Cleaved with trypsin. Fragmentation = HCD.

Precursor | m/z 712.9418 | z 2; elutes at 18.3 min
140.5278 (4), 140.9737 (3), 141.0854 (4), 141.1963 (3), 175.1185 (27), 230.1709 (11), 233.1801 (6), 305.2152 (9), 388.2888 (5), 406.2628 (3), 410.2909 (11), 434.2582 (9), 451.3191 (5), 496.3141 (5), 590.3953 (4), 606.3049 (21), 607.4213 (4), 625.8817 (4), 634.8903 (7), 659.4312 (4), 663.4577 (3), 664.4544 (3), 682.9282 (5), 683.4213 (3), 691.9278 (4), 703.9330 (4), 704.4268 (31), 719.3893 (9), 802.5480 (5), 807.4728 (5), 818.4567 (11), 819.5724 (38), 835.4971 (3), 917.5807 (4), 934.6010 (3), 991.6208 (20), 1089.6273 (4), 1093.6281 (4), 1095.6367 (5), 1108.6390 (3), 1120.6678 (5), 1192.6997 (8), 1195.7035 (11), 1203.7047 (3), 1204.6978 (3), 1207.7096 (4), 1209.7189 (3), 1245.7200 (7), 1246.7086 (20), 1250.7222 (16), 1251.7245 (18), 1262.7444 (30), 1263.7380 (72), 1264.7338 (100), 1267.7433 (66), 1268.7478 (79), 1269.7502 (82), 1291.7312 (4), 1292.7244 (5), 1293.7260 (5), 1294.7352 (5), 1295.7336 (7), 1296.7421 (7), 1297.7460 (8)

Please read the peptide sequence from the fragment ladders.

For the precursor at m/z 712.9418 in charge state 2+, the neutral mass is 1423.869 Da.

y series read C-terminus first; origin at water plus a proton (19.018):
y1 175.1185: +156.1007 = R
y2 607.4213: +432.3028 = K(+304.21)
y4 819.5724: +212.1511 = a gap, perhaps L/I + V
y5 934.6010: +115.0286 = D
y6 991.6208: +57.0198 = G
Remaining mass between the last y ion and MH+: 433.26 = E with the terminal +304.21

b ladder, read from the N-terminal end, beginning with a proton (1.007):
b1 434.2582: +433.2509 = E with the terminal +304.21
b3 606.3049: +172.0467 = a gap, perhaps D + G
b4 719.3893: +113.0844 = L/I
b5 818.4567: +99.0674 = V
Between the last b ion and the whole peptide (MH+ - H2O): 588.41 = a gap, perhaps K(+304.21) + R

The matching sequence is [+304.2071]-EGDIVK[+304.2071]R, which has a calculated mass of 1423.864 Da. Caveat: nothing in these steps tells L from I.

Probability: 0.99
Peak labels:
175.1185	y1
607.4213	y2
819.5724	y4
410.2909	y4 2+
934.6010	y5
991.6208	y6
496.3141	y6 2+
434.2582	b1
606.3049	b3
719.3893	b4
818.4567	b5
625.8817	b6 2+
590.3953	y2-NH3
802.5480	y4-NH3
917.5807	y5-NH3
406.2628	a1
703.9330	precursor-H2O 2+
704.4268	precursor-NH3 2+
305.2152	intact tag